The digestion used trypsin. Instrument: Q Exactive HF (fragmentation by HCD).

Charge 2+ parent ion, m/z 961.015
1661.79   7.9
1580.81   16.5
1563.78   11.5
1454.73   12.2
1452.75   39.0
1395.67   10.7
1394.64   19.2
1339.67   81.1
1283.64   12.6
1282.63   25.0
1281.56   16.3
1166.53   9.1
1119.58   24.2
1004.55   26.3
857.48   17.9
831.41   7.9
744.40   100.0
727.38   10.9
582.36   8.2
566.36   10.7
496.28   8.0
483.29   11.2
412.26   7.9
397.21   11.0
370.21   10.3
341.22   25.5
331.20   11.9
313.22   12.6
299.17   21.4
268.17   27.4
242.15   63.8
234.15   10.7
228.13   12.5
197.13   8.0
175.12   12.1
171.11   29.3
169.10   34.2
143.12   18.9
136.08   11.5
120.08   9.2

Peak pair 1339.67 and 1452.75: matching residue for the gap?
A residue mass of 113.08, that of leucine or isoleucine (L/I), matches the observed gap of 113.08.

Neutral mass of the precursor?
1920.015 Da, where the mass equals 2 times (m/z − 1.00728).

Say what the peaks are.
ion	m/z
y7	744.40
y12	1339.67
b3	242.15
y13	1452.75
b2	171.11
int LPG	268.17
y9	1004.55
b4	341.22
y10	1119.58
int AVQ	299.17
a2	143.12
y8	857.48
y14	1580.81
a4	313.22
int VQ	228.13
y1	175.12
imm(Y)	136.08
y14-NH3	1563.78
y7-NH3	727.38
imm(F)	120.08
b6	582.36
int AVQL	412.26

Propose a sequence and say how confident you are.
1) AVAVQLGYDFLPGTTVNR (0.99)